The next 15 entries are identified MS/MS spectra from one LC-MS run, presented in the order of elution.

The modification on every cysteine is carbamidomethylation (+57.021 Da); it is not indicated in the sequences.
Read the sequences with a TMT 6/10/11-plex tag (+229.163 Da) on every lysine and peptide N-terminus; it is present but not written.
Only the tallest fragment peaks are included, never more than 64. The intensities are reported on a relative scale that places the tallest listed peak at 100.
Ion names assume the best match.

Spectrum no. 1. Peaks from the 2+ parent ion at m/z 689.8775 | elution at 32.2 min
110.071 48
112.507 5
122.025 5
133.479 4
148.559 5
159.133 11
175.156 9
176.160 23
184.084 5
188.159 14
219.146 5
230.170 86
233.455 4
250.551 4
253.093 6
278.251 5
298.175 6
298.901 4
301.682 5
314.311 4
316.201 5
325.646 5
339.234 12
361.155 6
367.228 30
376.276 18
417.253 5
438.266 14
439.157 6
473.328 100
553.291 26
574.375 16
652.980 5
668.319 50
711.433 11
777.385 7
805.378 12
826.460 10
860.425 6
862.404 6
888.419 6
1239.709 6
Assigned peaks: y1 +K (376.276); y2 +P (473.328); y3 +T (574.375); y4 +H (711.433); y5 +D (826.460); b1 +H (367.228); b2 +A (438.266); b3 +D (553.291); b4 +D (668.319); b5 +H (805.378); b6-H2O (888.419); a1 (339.234); a5 (777.385); DH internal (253.093); ADDH internal (439.157); imm. H (110.071); intact tag (230.170)
Hits:
1. HADDHTPK (confidence 0.99)
PTMs: only the fixed ones
Theoretical neutral mass: 1377.7407 Da
Order taken from the database: none

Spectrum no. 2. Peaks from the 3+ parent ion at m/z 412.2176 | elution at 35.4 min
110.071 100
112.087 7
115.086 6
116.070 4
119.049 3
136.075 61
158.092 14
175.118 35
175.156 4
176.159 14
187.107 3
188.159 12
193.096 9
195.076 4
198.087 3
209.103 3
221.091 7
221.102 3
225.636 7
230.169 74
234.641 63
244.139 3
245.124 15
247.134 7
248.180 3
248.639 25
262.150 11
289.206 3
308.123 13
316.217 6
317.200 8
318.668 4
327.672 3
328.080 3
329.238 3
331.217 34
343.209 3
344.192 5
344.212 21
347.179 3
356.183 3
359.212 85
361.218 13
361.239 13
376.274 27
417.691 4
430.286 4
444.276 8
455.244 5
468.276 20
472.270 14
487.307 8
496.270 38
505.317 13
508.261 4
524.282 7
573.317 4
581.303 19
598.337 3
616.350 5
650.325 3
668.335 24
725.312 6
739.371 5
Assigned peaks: y1 +R (175.118); y2 +S (262.150); y3 +V (361.218); y4 +Y (524.282); y5 +G (581.303); y6 +S (668.335); y7 +A (739.371); b1 +E (359.212); b2 +H (496.270); b2^2 (248.639); b4^2 +AS (327.672); b5^2 +G (356.183); y1-NH3 (158.092); y2-H2O (244.139); y2-NH3 (245.124); y3-H2O (343.209); y3-NH3 (344.192); y6-H2O (650.325); b4-H2O^2 (318.668); b5-H2O^2 (347.179); a1 (331.217); a2 (468.276); VS internal (187.107); GY-CO internal (193.096); HA internal (209.103); GY internal (221.091); SGY internal (308.123); imm. H (110.071); imm. R-NH3 (112.087); imm. Y (136.075); intact tag (230.169)
Hits:
1. EHASGYVSR (confidence 0.99)
PTMs: only the fixed ones
Theoretical neutral mass: 1233.6305 Da
Order taken from the database: none

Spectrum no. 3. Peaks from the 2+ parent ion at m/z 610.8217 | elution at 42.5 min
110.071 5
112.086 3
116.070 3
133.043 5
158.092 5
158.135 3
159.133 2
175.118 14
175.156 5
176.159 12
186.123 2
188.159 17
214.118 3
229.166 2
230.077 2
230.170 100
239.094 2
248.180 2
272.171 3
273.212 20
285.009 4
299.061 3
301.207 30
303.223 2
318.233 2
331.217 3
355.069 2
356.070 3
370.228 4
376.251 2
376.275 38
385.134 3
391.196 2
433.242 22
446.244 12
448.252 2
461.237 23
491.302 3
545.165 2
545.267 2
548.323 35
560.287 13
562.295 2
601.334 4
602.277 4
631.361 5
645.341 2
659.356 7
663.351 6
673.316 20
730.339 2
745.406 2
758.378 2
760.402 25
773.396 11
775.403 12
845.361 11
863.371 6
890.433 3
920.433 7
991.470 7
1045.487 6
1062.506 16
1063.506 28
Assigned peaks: y1 +K (376.275); y2 +D (491.302); y3 +G (548.323); y4 +D (663.351); y5 +P (760.402); y6 +C (920.433); b1 +A (301.207); b2 +C (461.237); b4 +PD (673.316); b5 +G (730.339); b6 +D (845.361); y4-H2O (645.341); a1 (273.212); a2 (433.242); PDGD internal (385.134); imm. C(cam) (133.043); intact tag (230.170)
Hits:
1. ACPDGDK (confidence 0.99)
PTMs: only the fixed ones
Theoretical neutral mass: 1219.6273 Da
Order taken from the database: none

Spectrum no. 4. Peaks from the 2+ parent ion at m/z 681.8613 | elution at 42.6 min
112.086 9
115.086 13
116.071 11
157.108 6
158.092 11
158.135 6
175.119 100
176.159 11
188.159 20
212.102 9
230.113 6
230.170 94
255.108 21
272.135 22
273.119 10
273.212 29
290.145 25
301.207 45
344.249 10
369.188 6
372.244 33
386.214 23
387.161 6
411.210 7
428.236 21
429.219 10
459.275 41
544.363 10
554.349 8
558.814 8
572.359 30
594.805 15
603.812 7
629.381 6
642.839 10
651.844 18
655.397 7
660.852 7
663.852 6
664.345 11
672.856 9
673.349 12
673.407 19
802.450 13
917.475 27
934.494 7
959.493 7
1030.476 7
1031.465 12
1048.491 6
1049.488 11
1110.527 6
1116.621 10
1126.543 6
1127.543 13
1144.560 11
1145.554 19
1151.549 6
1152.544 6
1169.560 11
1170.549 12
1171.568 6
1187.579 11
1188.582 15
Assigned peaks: y1 +R (175.119); y2 +D (290.145); b1 +A (301.207); b2 +A (372.244); b3 +S (459.275); b4 +L (572.359); b5 +T (673.407); b6 +E (802.450); b7 +D (917.475); b9^2 +RD (594.805); y1-H2O (157.108); y1-NH3 (158.092); y2-H2O (272.135); y2-NH3 (273.119); y3-H2O (428.236); y3-NH3 (429.219); b4-H2O (554.349); b5-H2O (655.397); b9-NH3 (1171.568); a1 (273.212); a2 (344.249); a4 (544.363); prec-H2O^2 (672.856); prec-NH3^2 (673.349); DRD internal (387.161); imm. R-NH3 (112.086); intact tag (230.170)
Hits:
1. AASLTEDRDR (confidence 0.99)
PTMs: only the fixed ones
Theoretical neutral mass: 1361.7102 Da
Order taken from the database: none

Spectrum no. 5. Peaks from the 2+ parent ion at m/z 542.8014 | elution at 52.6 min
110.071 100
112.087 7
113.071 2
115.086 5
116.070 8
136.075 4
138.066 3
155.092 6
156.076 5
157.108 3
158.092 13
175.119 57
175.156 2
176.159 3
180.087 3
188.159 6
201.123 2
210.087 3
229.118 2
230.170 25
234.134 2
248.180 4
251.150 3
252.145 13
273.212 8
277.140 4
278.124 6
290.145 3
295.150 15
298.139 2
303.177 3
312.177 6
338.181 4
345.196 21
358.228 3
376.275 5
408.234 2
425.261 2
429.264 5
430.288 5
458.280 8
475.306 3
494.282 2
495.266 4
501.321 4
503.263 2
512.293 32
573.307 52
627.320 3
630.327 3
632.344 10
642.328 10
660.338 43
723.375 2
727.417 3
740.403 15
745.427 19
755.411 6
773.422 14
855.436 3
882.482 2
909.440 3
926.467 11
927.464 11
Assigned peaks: y1 +R (175.119); y2 +H (312.177); y3 +L (425.261); y4 +S (512.293); y5 +D (627.320); y6 +L (740.403); b1 +D (345.196); b2 +L (458.280); b3 +D (573.307); b4 +S (660.338); b5 +L (773.422); y1-H2O (157.108); y1-NH3 (158.092); y2-NH3 (295.150); y3-NH3 (408.234); y4-H2O (494.282); y4-NH3 (495.266); y6-NH3 (723.375); b4-H2O (642.328); b5-H2O (755.411); a2 (430.288); a4 (632.344); a5 (745.427); SL internal (201.123); LD internal (229.118); LH internal (251.150); SLH internal (338.181); imm. H (110.071); imm. R-NH3 (112.087); intact tag (230.170)
Hits:
1. DLDSLHR (confidence 0.99)
PTMs: only the fixed ones
Theoretical neutral mass: 1083.5876 Da
Order taken from the database: none

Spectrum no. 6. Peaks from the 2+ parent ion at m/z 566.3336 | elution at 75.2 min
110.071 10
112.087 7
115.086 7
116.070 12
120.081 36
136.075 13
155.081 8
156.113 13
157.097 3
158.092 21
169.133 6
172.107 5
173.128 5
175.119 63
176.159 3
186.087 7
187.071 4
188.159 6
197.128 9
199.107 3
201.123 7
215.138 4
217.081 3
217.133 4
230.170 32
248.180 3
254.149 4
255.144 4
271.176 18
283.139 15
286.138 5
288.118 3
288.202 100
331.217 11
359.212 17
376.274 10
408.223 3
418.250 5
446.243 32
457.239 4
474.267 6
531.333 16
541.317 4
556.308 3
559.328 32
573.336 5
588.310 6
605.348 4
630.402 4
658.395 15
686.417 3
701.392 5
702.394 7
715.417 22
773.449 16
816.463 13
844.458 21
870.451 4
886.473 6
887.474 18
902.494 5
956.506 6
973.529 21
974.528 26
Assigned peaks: y1 +R (175.119); y2 +I (288.202); y4 +GE (474.267); y5 +V (573.336); y6 +I (686.417); y7 +S (773.449); b1 +E (359.212); b2 +S (446.243); b3 +I (559.328); b4 +V (658.395); b5 +G (715.417); b6 +E (844.458); y1-NH3 (158.092); y2-NH3 (271.176); y4-NH3 (457.239); y5-NH3 (556.308); b3-H2O (541.317); a1 (331.217); a2 (418.250); a3 (531.333); a4 (630.402); a6 (816.463); VG internal (157.097); SI-CO internal (173.128); GE internal (187.071); SI internal (201.123); VGE internal (286.138); imm. R-NH3 (112.087); intact tag (230.170)
Hits:
1. ESIVGEIR (confidence 0.99)
PTMs: only the fixed ones
Theoretical neutral mass: 1130.6498 Da
Order taken from the database: none

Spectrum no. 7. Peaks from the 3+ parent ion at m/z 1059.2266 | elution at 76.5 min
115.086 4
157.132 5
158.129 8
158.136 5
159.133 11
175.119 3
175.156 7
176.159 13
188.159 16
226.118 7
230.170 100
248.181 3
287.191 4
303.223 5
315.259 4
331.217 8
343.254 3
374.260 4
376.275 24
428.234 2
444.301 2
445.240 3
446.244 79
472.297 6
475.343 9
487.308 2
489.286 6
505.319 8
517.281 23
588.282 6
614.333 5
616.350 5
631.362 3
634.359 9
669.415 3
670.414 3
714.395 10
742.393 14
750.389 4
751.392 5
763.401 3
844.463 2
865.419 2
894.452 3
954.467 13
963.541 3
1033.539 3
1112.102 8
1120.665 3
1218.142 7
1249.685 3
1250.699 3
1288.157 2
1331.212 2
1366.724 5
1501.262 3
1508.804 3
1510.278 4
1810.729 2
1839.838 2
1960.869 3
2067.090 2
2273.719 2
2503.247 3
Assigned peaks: y1 +K (376.275); y2 +E (505.319); y3 +E (634.359); y4 +E (763.401); y5 +K (1120.665); b1 +T (331.217); b2 +D (446.244); b3 +A (517.281); b4 +P (614.333); b5 +Q (742.393); b7 +PD (954.467); y2-H2O (487.308); y3-H2O (616.350); b2-H2O (428.234); a1 (303.223); a3 (489.286); a5 (714.395); PQ internal (226.118); PDVK internal (669.415); intact tag (230.170)
Hits:
1. TDAPQPDVKEEEEEKEEEK (confidence 0.99)
PTMs: only the fixed ones
Theoretical neutral mass: 3174.6591 Da
Order taken from the database: P6-D7, V8-E14

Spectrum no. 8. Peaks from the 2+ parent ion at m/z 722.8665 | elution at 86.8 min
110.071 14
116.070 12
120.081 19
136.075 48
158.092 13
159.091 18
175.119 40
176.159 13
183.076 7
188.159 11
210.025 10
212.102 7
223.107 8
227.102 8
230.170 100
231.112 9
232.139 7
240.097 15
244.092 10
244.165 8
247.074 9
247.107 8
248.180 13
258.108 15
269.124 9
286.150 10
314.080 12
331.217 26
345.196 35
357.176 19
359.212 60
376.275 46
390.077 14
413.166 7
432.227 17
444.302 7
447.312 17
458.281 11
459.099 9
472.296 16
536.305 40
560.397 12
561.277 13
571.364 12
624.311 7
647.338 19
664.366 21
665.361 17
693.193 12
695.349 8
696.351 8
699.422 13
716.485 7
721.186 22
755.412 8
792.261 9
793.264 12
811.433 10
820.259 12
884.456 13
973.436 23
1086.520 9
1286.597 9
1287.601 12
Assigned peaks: y1 +R (175.119); y4 +AWE (561.277); y8 (973.436); y9 +L (1086.520); b1 +E (359.212); b2 +L (472.296); b5 +PGE (755.412); b6 +E (884.456); y1-NH3 (158.092); y2-H2O (286.150); a1 (331.217); a2 (444.302); PGEE internal (413.166); imm. W (159.091); intact tag (230.170)
Hits:
1. ELPGEEAWER (confidence 0.99)
PTMs: only the fixed ones
Theoretical neutral mass: 1443.7197 Da
Order taken from the database: P3-E5, A7-E9

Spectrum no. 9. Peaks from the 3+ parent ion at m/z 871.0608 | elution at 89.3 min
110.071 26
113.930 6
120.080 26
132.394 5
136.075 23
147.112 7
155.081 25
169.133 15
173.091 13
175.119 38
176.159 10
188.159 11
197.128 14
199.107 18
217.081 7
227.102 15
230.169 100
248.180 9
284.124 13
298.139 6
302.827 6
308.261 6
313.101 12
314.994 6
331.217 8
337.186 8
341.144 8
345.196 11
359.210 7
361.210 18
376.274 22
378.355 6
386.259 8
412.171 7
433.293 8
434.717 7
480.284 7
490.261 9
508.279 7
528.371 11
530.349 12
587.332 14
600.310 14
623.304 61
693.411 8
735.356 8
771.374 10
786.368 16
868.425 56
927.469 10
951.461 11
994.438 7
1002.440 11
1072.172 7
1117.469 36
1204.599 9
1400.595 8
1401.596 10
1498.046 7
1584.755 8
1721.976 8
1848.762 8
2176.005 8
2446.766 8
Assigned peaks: y1 +R (175.119); y4 +SVE (490.261); y7 +GSH (771.374); y8 +P (868.425); y8^2 (434.717); b1 +M (361.210); b2 +F (508.279); b3 +D (623.304); b4 +Y (786.368); b6 +TD (1002.440); b7 +D (1117.469); b10 +PEG (1400.595); y9-CH4SO (951.461); y12-CH4SO (1204.599); a2 (480.284); PEG internal (284.124); imm. H (110.071); imm. F (120.080); imm. Y (136.075); intact tag (230.169); b10 isotope (1401.596)
Hits:
1. MFDYTDDPEGPVM(ox)PGSHSVER (confidence 0.99)
PTMs: oxidation on M13
Theoretical neutral mass: 2610.1569 Da
Order taken from the database: T5-D6, P8-G10, P11-M13, G15-H17, S18-E20

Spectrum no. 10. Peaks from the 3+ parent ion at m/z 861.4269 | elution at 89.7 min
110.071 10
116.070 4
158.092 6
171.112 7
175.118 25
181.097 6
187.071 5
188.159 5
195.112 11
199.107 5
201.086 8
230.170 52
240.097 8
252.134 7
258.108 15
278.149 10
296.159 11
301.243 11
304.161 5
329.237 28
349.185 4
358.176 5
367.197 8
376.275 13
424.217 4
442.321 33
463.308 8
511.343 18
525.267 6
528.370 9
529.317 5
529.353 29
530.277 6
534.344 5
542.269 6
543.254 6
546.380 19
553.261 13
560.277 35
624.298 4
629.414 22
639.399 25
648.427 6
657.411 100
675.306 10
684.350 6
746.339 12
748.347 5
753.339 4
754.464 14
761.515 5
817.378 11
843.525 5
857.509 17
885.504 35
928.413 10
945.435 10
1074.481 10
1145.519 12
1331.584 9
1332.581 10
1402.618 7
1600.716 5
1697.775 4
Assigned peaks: y1 +R (175.118); y2 +E (304.161); y4 +QQ (560.277); y5 +D (675.306); y6 +A (746.339); y7 +A (817.378); y8 +Q (945.435); y9 +E (1074.481); y10 +A (1145.519); y12 +GE (1331.584); y13 +A (1402.618); y15 +PT (1600.716); y16 +P (1697.775); b1 +V (329.237); b2 +L (442.321); b3 +S (529.353); b4 +Q (657.411); b5 +P (754.464); b6 +M (885.504); y1-NH3 (158.092); y4-H2O (542.269); y4-NH3 (543.254); y8-NH3 (928.413); b3-H2O (511.343); b4-H2O (639.399); a1 (301.243); a4 (629.414); a6 (857.509); PT-CO internal (171.112); PT-H2O internal (181.097); GE internal (187.071); PP internal (195.112); PT internal (199.107); EA internal (201.086); EQ-H2O internal (240.097); EQ internal (258.108); PPT-H2O internal (278.149); PPT internal (296.159); PPTA internal (367.197); PPTAG internal (424.217); PPTAGE internal (553.261); intact tag (230.170); y12 isotope (1332.581)
Hits:
1. VLSQPMPPTAGEAEQAADQQER (confidence 0.99)
PTMs: only the fixed ones
Theoretical neutral mass: 2581.2645 Da
Order taken from the database: P8-T9, G11-E12

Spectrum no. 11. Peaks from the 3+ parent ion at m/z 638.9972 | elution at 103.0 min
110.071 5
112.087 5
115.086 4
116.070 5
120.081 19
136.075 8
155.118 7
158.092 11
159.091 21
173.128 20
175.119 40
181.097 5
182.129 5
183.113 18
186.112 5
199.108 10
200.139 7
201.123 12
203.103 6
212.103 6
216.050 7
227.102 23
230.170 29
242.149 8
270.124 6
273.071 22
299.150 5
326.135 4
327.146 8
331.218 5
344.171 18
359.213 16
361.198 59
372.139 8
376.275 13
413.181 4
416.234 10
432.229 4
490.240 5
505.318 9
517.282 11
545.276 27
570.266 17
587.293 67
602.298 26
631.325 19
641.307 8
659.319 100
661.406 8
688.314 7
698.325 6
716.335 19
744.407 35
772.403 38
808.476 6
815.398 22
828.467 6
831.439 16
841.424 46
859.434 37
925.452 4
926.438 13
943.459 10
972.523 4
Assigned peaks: y1 +R (175.119); y2 +W (361.198); y3 +E (490.240); y4 +P (587.293); y5 +E (716.335); y6 +V (815.398); y7 +Q (943.459); b1 +E (359.213); b2 +G (416.234); b3 +E (545.276); b4 +G (602.298); b5 +G (659.319); b6 +L (772.403); b7 +S (859.434); b8 +L (972.523); y1-NH3 (158.092); y2-NH3 (344.171); y4-NH3 (570.266); y5-H2O (698.325); y7-H2O (925.452); y7-NH3 (926.438); b5-H2O (641.307); b7-H2O (841.424); a1 (331.218); a3 (517.282); a5 (631.325); a6 (744.407); a7 (831.439); LS-CO internal (173.128); LS-H2O internal (183.113); EP-CO internal (199.108); LS internal (201.123); EP internal (227.102); LQ internal (242.149); PEW internal (413.181); imm. R-NH3 (112.087); imm. W (159.091); intact tag (230.170)
Hits:
1. EGEGGLSLQVEPEWR (confidence 0.99)
PTMs: only the fixed ones
Theoretical neutral mass: 1913.9686 Da
Order taken from the database: none

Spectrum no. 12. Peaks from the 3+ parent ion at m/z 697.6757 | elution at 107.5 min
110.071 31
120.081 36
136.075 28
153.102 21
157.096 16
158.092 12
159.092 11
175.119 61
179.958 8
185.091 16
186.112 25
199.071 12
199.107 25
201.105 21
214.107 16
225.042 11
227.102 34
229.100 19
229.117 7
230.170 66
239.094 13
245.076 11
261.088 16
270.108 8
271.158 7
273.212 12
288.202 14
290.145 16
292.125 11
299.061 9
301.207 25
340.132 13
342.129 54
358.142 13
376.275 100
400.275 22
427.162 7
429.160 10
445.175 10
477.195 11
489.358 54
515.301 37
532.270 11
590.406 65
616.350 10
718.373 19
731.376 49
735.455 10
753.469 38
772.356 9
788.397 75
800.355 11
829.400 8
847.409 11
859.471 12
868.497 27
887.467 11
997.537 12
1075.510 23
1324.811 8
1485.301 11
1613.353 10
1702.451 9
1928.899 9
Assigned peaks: y1 +R (175.119); y2 +D (290.145); y4 +LE (532.270); y6 +SV (718.373); y7 +E (847.409); y9 +PM (1075.510); b1 +A (301.207); b2 +V (400.275); b3 +D (515.301); b4 +T (616.350); b5 +D (731.376); b6 +G (788.397); b7 +V (887.467); y1-NH3 (158.092); y7-H2O (829.400); a1 (273.212); a7 (859.471); EPM-H2O internal (340.132); EPM internal (358.142); PMES internal (445.175); intact tag (230.170)
Hits:
1. AVDTDGVEPMESVLEDR (confidence 0.99)
PTMs: only the fixed ones
Theoretical neutral mass: 2090.0041 Da
Order taken from the database: P9-M10, S12-V13, L14-E15

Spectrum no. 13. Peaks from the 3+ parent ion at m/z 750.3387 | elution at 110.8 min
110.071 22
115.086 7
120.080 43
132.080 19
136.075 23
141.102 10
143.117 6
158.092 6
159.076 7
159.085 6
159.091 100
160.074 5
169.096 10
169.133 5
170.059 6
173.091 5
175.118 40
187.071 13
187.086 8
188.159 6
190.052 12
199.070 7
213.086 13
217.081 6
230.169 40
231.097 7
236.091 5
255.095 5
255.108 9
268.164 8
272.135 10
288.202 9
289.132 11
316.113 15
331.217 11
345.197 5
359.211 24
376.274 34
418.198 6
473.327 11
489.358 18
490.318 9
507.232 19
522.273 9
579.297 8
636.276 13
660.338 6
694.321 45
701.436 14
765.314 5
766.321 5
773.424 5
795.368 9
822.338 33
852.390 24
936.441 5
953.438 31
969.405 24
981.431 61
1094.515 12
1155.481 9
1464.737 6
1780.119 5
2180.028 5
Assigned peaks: y1 +R (175.118); y4 +SMN (507.232); y5 +E (636.276); y6 +E (765.314); y7 +G (822.338); y8 +F (969.405); y9 +W (1155.481); b1 +E (359.211); b2 +Y (522.273); b3 +G (579.297); b4 +D (694.321); b5 +T (795.368); b6 +G (852.390); b7 +E (981.431); b8 +I (1094.515); y1-NH3 (158.092); y2-NH3 (272.135); a1 (331.217); a7 (953.438); TG internal (159.076); GE internal (187.071); DT-H2O internal (199.070); DT internal (217.081); GEE internal (316.113); imm. F (120.080); imm. Y (136.075); imm. W (159.091); intact tag (230.169)
Hits:
1. EYGDTGEIWFGEESMNR (confidence 0.99)
PTMs: only the fixed ones
Theoretical neutral mass: 2247.9946 Da
Order taken from the database: S14-N16

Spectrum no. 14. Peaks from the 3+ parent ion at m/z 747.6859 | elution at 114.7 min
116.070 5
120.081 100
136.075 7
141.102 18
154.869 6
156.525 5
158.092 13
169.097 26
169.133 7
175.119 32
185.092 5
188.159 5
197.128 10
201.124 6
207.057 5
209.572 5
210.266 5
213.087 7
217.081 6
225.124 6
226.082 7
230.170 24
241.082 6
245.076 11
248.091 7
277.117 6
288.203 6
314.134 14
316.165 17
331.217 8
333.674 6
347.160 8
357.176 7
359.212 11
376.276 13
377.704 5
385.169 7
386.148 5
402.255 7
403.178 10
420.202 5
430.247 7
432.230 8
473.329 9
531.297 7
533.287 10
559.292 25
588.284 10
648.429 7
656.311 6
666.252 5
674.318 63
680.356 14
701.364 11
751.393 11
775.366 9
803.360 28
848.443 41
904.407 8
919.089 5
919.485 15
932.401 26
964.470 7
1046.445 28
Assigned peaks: y1 +R (175.119); y3 +NM (420.202); y4 +L (533.287); y5 +F (680.356); y6 +A (751.393); y7 +P (848.443); y8 +A (919.485); b1 +E (359.212); b2 +A (430.247); b3 +E (559.292); b4 +D (674.318); b5 +E (803.360); b6 +E (932.401); b7 +N (1046.445); y1-NH3 (158.092); y3-NH3 (403.178); y13-H2O^2 (775.366); b4-H2O (656.311); a1 (331.217); a2 (402.255); a3 (531.297); a6 (904.407); AP-CO internal (141.102); AP internal (169.097); ED-CO internal (217.081); ED internal (245.076); FE internal (277.117); PAF internal (316.165); imm. F (120.081); intact tag (230.170)
Hits:
1. EAEDEENFEAPAFLNMR (confidence 0.99)
PTMs: only the fixed ones
Theoretical neutral mass: 2240.0259 Da
Order taken from the database: F8-E9, N15-M16

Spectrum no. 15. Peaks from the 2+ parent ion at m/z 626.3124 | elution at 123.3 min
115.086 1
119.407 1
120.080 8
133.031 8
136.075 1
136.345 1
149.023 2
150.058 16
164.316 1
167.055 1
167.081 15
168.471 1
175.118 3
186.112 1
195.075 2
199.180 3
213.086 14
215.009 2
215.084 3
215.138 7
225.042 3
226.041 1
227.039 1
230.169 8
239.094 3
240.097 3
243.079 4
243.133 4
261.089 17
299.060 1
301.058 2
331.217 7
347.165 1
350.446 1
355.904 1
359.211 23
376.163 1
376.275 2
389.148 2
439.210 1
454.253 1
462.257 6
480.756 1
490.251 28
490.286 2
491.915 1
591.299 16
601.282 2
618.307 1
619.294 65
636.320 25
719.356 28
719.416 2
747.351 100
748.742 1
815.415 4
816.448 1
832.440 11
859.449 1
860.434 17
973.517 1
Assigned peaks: y1 +M (150.058); b1 +E (359.211); b2 +M (490.251); b3 +E (619.294); b4 +Q (747.351); b5 +L (860.434); b6 +L (973.517); y2-H2O (261.089); b3-H2O (601.282); a1 (331.217); a2 (462.257); a3 (591.299); a4 (719.356); a5 (832.440); LE-CO internal (215.138); LE internal (243.133); MEQ internal (389.148); intact tag (230.169)
Hits:
1. EMEQLLEM (confidence 0.99)
PTMs: only the fixed ones
Theoretical neutral mass: 1250.6090 Da
Order taken from the database: none

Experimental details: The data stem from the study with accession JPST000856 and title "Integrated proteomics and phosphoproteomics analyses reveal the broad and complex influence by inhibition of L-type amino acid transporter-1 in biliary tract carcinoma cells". Sample origin: Homo sapiens. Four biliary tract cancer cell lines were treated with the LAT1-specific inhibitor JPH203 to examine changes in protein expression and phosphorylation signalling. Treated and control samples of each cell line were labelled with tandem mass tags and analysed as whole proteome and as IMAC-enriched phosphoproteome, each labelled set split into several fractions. Experimental condition: strain: KKU-100; material: biliary tract cancer cells; extract: whole proteome. Proteins were digested with trypsin. The instrument in this experiment was Q Exactive.